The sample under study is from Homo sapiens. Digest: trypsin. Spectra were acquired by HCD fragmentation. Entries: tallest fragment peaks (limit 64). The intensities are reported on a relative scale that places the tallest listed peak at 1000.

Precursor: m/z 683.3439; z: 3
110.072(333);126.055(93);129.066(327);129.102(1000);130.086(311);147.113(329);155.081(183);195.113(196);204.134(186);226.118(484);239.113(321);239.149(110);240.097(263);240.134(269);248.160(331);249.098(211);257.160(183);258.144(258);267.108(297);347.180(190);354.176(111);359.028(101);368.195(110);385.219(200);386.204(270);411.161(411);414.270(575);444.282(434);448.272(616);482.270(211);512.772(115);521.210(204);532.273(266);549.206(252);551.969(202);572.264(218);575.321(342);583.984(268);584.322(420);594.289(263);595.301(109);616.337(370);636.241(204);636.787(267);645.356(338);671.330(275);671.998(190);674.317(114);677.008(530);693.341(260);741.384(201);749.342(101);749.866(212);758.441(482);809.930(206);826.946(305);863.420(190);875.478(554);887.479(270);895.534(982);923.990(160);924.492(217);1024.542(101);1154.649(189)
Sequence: QQGDHSLKEHELLEQQK via the M+1 peak
Estimated confidence: high, 90%
Mods: none
Elemental formula: C86H139N27O31
Calculated mass: 2046.0130 Da
Taxon: Homo sapiens
Explained peaks:
129.10: y_1-H2O
677.01: prec-H2O+++
758.44: y_6
411.16: b_4-H2O
645.36: y_5
110.07: imm. H
147.11: y_1
239.11: b_2-H2O
130.09: y_1-NH3
386.20: y_3-NH3
887.48: y_7
636.79: b_11-NH3++
532.27: y_4
240.10: b_2-NH3
258.14: y_2-NH3
549.21: b_5-NH3
572.26: b_10-NH3++
749.87: b_13-NH3++
809.93: y_13++
636.24: b_6-NH3
385.22: y_3-H2O
257.16: y_2-H2O
512.77: y_8++
1024.54: y_8